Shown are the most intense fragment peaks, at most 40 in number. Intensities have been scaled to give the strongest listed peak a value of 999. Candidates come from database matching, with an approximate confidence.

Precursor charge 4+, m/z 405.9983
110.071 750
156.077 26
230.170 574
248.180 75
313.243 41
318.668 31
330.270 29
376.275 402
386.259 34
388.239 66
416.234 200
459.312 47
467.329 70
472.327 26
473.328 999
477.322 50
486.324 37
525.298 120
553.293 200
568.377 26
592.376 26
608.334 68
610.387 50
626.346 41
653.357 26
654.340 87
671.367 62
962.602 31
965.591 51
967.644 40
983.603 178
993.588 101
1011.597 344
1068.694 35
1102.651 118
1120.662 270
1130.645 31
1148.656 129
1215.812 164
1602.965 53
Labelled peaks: 473.328 -> y2+; 110.071 -> immonium H; 230.170 -> cleaved tag; 376.275 -> y1+; 1011.597 -> b5+; 1120.662 -> a6+; 416.234 -> b2+; 553.293 -> b3+; 983.603 -> a5+; 1148.656 -> b6+; 525.298 -> a3+; 993.588 -> b5-H2O+; 654.340 -> b4+; 388.239 -> a2+; 610.387 -> y3+; 459.312 -> int. TK[TMT6plex]; 626.346 -> a4+; 967.644 -> y4+; 1068.694 -> y5+; 318.668 -> b4-H2O++; 1130.645 -> b6-H2O+; 592.376 -> y3-H2O+
Best match: [TMT6plex]-GEHTK[TMT6plex]HPK[TMT6plex]
Est. probability: 0.99
Modifications: a TMT 6/10/11-plex tag on the N-terminus, a TMT 6/10/11-plex tag on K5 and a TMT 6/10/11-plex tag on K8
Molecular formula: C64[13C]12H124N17[15N]3O18
Theoretical neutral mass: 1619.9716 Da
Error: -4.6 ppm
Explained intensity: 83%
Cleavages seen: 6 of 7
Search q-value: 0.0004
Taxon: Staphylococcus aureus
Residues whose order the peaks leave open: G1-E2

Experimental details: In terms of species, the sample is from Staphylococcus aureus. Sample conditions: tmt mix: ticagrelor doses and temperatures (2D thermal proteome profiling). Proteolytic enzyme: trypsin. Tandem mass spectra were obtained on Q Exactive.